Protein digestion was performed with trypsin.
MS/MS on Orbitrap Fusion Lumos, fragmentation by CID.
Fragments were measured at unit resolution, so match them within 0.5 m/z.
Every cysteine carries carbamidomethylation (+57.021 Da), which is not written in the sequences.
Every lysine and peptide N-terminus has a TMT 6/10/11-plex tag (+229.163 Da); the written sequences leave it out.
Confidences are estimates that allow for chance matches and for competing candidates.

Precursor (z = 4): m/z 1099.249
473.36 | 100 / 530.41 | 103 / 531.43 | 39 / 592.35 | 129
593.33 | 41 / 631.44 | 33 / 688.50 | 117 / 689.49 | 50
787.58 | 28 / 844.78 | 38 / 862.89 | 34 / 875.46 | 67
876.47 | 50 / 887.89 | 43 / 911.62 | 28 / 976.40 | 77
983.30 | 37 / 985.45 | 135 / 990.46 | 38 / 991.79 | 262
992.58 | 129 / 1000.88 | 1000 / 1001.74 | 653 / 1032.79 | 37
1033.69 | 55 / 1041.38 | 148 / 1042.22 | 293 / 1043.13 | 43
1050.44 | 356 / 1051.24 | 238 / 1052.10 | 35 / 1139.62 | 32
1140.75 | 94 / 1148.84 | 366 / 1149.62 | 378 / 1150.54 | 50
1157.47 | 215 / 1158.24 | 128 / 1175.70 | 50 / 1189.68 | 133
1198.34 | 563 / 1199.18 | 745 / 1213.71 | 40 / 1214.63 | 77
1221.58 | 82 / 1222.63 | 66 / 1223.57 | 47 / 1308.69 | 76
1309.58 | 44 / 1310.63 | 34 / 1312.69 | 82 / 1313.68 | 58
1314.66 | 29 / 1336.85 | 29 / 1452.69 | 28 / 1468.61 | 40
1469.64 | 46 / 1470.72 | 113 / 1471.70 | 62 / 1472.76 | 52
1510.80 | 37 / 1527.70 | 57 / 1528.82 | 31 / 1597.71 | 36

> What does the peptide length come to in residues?
37 residues long.

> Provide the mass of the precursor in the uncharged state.
The m/z less the proton mass (1.00728), all multiplied by 4, is 4392.967 Da.

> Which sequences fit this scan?
SCDPGEDCASCQQDEIDVVPESPLSDVGSEDVGTGPK, very high, 99%

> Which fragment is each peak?
1000.88 = y_18 2+, 1198.34 = b_19 2+, 1148.84 = b_18 2+, 1050.44 = y_19 2+, 991.79 = y_18-H2O 2+, 1157.47 = y_21 2+, 1041.38 = y_19-H2O 2+ or b_16 2+, 592.35 = b_3, 688.50 = y_5, 530.41 = y_3, 473.36 = y_2, 1221.58 = b_9, 1308.69 = b_10, 875.46 = b_6, 1222.63 = b_9 13C, 1175.70 = y_10, 1150.54 = b_8, 1309.58 = b_10 13C, 593.33 = b_3 13C, 1213.71 = y_22 2+, 1468.61 = b_11, 531.43 = y_3 13C, 990.46 = b_7, 631.44 = y_4, 1139.62 = b_18-H2O 2+, 787.58 = y_6

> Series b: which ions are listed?
b3, b6, b7, b8, b9, b10, b11, b18 and b19.

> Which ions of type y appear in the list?
y2, y3, y4, y5, y6, y10, y18, y19, y21 and y22.

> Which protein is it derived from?
Poly(ADP-ribose) glycohydrolase (PARG, Q86W56), residues 240 to 276.